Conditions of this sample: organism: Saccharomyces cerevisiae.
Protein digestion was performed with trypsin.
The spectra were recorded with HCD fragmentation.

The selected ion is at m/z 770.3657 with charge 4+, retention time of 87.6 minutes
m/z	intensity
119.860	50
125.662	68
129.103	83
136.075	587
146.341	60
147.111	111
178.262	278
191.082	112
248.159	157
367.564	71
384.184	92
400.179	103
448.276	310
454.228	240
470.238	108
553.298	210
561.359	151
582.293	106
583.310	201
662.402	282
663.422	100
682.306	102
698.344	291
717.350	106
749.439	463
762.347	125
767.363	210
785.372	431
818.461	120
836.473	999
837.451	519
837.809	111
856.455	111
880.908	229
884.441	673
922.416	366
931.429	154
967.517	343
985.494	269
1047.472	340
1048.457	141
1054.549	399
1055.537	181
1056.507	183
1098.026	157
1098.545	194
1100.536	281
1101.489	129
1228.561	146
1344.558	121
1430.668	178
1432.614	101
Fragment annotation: 147.111 [y1] | 248.159 [y2] | 448.276 [y4] | 561.359 [y5] | 662.402 [y6] | 749.439 [y7] | 836.473 [y8] | 967.517 [y9] | 1054.549 [y10] | 1047.472 [y19++] | 1098.026 [y20++] | 470.238 [b4] | 583.310 [b5] | 698.344 [b6] | 785.372 [b7] | 884.441 [b8] | 985.494 [b9] | 1100.536 [b10] | 1228.561 [b11] | 880.908 [b16++] | 931.429 [b17++] | 129.103 [y1-H2O] | 818.461 [y8-H2O] | 767.363 [b7-H2O] | 384.184 [b7-H2O++] | 922.416 [b17-H2O++] | 856.455 [a8] | 136.075 [imm(Y)]
Match: [Acetyl]-RDGVLDSVTDQDSKDSTYSMSSTLSLTK (medium)